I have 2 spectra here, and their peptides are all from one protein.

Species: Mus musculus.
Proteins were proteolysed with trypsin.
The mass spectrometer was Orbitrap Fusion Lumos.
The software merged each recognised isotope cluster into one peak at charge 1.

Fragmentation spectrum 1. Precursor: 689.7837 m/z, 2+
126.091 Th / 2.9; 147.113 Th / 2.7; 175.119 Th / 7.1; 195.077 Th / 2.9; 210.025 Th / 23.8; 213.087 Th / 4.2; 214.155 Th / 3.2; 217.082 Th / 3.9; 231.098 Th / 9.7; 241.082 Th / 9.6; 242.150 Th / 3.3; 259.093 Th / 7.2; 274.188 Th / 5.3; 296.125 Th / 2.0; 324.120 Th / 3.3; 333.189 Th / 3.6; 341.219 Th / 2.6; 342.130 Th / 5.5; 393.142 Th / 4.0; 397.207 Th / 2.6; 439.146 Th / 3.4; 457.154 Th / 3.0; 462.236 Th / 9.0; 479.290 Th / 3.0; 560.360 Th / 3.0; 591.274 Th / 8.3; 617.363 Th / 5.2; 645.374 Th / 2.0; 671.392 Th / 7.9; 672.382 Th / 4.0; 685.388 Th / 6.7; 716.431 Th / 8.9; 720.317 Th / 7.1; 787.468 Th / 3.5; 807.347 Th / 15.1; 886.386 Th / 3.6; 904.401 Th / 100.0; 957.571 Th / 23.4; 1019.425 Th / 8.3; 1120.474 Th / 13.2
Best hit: EETDPSEEESAR
ID confidence: confident, 99%
Alternative assignments: n/a
Identified fragments:
126.091 Th / 2.9 <?>; 147.113 Th / 2.7 <?>; 175.119 Th / 7.1 <y1>; 195.077 Th / 2.9 <?>; 210.025 Th / 23.8 <?>; 213.087 Th / 4.2 <int. DP>; 214.155 Th / 3.2 <?>; 217.082 Th / 3.9 <int. TD>; 231.098 Th / 9.7 <a2>; 241.082 Th / 9.6 <b2-18>; 242.150 Th / 3.3 <?>; 259.093 Th / 7.2 <b2>; 274.188 Th / 5.3 <?>; 296.125 Th / 2.0 <?>; 324.120 Th / 3.3 <?>; 333.189 Th / 3.6 <y3>; 341.219 Th / 2.6 <?>; 342.130 Th / 5.5 <b3-18>; 393.142 Th / 4.0 <?>; 397.207 Th / 2.6 <?>; 439.146 Th / 3.4 <?>; 457.154 Th / 3.0 <b4-18>; 462.236 Th / 9.0 <?>; 479.290 Th / 3.0 <?>; 560.360 Th / 3.0 <?>; 591.274 Th / 8.3 <y5>; 617.363 Th / 5.2 <?>; 645.374 Th / 2.0 <?>; 671.392 Th / 7.9 <?>; 672.382 Th / 4.0 <?>; 685.388 Th / 6.7 <?>; 716.431 Th / 8.9 <?>; 720.317 Th / 7.1 <y6>; 787.468 Th / 3.5 <?>; 807.347 Th / 15.1 <y7>; 886.386 Th / 3.6 <y8-18>; 904.401 Th / 100.0 <y8>; 957.571 Th / 23.4 <?>; 1019.425 Th / 8.3 <y9>; 1120.474 Th / 13.2 <y10>

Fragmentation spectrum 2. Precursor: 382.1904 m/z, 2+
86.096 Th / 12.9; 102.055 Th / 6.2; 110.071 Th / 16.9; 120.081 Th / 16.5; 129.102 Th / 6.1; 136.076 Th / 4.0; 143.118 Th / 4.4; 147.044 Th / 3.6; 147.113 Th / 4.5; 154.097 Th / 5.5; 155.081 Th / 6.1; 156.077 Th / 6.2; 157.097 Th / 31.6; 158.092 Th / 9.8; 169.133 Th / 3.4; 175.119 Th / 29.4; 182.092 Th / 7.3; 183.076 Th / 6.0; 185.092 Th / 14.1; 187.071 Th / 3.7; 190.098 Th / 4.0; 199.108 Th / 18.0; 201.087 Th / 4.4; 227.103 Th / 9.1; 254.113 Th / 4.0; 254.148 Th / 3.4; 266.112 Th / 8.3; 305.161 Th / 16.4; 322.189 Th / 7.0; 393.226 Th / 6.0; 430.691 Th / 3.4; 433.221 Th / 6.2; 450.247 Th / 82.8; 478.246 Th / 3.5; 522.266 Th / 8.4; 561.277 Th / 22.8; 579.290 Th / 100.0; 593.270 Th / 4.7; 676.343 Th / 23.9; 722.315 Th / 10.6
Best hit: SPEGAFR
ID confidence: confident, 99%
Alternative assignments: n/a
Identified fragments:
86.096 Th / 12.9 <?>; 102.055 Th / 6.2 <immonium E>; 110.071 Th / 16.9 <?>; 120.081 Th / 16.5 <immonium F>; 129.102 Th / 6.1 <?>; 136.076 Th / 4.0 <?>; 143.118 Th / 4.4 <?>; 147.044 Th / 3.6 <?>; 147.113 Th / 4.5 <?>; 154.097 Th / 5.5 <?>; 155.081 Th / 6.1 <?>; 156.077 Th / 6.2 <?>; 157.097 Th / 31.6 <a2>; 158.092 Th / 9.8 <y1-17>; 169.133 Th / 3.4 <?>; 175.119 Th / 29.4 <y1>; 182.092 Th / 7.3 <?>; 183.076 Th / 6.0 <?>; 185.092 Th / 14.1 <b2>; 187.071 Th / 3.7 <int. EG>; 190.098 Th / 4.0 <?>; 199.108 Th / 18.0 <int. PE-28>; 201.087 Th / 4.4 <?>; 227.103 Th / 9.1 <int. PE>; 254.113 Th / 4.0 <?>; 254.148 Th / 3.4 <?>; 266.112 Th / 8.3 <?>; 305.161 Th / 16.4 <y2-17>; 322.189 Th / 7.0 <y2>; 393.226 Th / 6.0 <y3>; 430.691 Th / 3.4 <?>; 433.221 Th / 6.2 <y4-17>; 450.247 Th / 82.8 <y4>; 478.246 Th / 3.5 <?>; 522.266 Th / 8.4 <?>; 561.277 Th / 22.8 <y5-18>; 579.290 Th / 100.0 <y5>; 593.270 Th / 4.7 <?>; 676.343 Th / 23.9 <y6>; 722.315 Th / 10.6 <?>

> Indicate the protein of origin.
MKIAA0187 protein (Bms1, Q6ZQH0).

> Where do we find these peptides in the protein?
EETDPSEEESAR (818-829), SPEGAFR (1084-1090).

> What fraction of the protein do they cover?
Sequence coverage: 19/1287 residues, 1%.